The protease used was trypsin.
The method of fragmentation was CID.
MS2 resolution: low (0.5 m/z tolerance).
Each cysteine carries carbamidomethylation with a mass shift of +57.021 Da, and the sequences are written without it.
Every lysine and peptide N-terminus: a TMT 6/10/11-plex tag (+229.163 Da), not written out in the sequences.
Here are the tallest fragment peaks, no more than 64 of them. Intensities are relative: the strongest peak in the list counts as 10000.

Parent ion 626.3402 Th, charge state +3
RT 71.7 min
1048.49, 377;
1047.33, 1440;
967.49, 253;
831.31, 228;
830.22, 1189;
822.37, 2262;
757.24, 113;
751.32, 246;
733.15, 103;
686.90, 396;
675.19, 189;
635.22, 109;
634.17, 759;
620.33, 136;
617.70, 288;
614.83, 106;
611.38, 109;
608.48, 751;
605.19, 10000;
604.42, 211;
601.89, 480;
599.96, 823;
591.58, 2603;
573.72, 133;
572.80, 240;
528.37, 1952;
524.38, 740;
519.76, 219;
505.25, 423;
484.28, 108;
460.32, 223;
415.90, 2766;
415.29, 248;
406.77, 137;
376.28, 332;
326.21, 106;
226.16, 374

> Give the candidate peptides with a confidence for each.
TTQDFPQPVEEK - 99%

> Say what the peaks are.
y1 376.28
y5++ 415.90
b6++ 460.32
y2 505.25
b7++ 524.38
y7++ 528.37
b8++ 572.80
y8++ 601.89
y3 634.17
y3 13C 635.22
b4 675.19
b10++ 686.90
b11++ 751.32
b5 822.37
y5 830.22
y5 13C 831.31
b7 1047.33
b7 13C 1048.49

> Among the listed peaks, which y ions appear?
y1, y2, y3, y5, y7 and y8.

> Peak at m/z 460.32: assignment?
m/z 460.32 is assigned as b6++, that is, the first 6 residues (TTQDFP), charge 2+.

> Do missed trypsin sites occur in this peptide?
No missed cleavages.

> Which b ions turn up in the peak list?
b4, b5, b6, b7, b8, b10 and b11.